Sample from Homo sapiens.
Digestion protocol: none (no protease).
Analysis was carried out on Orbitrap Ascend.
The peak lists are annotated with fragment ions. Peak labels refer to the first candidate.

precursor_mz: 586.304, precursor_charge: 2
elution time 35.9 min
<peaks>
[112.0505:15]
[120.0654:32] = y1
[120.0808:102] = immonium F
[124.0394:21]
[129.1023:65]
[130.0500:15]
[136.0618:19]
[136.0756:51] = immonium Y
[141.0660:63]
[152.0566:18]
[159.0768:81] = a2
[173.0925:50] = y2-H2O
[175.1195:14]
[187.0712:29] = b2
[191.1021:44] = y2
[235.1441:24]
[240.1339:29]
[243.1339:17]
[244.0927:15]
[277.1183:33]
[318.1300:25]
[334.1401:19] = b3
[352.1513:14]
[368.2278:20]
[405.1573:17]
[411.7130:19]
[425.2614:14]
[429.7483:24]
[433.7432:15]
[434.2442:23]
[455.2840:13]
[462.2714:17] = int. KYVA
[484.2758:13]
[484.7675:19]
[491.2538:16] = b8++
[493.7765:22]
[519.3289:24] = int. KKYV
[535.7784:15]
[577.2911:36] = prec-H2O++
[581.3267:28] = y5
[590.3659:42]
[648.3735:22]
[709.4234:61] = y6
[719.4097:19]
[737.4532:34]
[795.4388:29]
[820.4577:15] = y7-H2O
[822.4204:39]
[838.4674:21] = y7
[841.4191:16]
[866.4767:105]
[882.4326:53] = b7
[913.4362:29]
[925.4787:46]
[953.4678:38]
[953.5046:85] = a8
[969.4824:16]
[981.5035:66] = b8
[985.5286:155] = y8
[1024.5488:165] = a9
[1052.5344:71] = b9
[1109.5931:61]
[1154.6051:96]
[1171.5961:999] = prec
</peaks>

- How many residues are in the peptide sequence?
  Residues: 10.

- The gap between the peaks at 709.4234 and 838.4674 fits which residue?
  The step is 129.0440; glutamate (E) has residue mass 129.0426 and matches it.

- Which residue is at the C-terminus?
  Threonine (T)

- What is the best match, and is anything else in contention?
  1) GEFEKKYVAT: 99%

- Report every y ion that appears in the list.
  y1, y2, y5, y6, y7 and y8.

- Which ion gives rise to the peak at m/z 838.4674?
  The signal at m/z 838.4674 corresponds to y7, namely the last 7 residues (EKKYVAT), charge 1+.

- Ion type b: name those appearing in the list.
  b2, b3, b7, b8 and b9.

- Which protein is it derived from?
  GTP-binding nuclear protein Ran (RAN, P62826), residues 33 to 42.